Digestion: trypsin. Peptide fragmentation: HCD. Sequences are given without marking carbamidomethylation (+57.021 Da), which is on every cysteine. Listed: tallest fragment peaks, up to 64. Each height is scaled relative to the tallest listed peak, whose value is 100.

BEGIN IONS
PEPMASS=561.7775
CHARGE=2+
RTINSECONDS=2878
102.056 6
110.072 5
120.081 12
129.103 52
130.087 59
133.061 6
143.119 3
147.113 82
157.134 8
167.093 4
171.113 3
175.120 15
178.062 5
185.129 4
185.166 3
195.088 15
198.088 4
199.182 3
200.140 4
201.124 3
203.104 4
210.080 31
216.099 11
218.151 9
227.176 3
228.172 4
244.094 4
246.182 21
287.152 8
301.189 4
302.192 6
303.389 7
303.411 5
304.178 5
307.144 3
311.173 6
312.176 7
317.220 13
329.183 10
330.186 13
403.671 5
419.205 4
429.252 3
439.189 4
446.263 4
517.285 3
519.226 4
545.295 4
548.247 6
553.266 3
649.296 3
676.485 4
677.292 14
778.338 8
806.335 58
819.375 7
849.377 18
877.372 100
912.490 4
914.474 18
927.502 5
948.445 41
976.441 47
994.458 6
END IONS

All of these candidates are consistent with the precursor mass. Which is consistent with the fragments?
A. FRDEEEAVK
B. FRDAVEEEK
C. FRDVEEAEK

FRDEEEAVK (A).

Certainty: almost certain
Matched peaks:
mz,ion
102.056,imm E
120.081,imm F
129.103,y(1)-H2O
130.087,y(1)-NH3
143.119,AV-CO internal
147.113,y(1)
171.113,AV internal
228.172,y(2)-H2O
246.182,y(2)
287.152,b(2)-NH3
304.178,b(2)
317.220,y(3)
403.671,b(6) 2+
419.205,b(3)
439.189,b(7) 2+
446.263,y(4)
548.247,b(4)
553.266,parent-NH3 2+
649.296,a(5)
677.292,b(5)
778.338,a(6)
806.335,b(6)
819.375,y(7)
849.377,a(7)
877.372,b(7)
948.445,a(8)
976.441,b(8)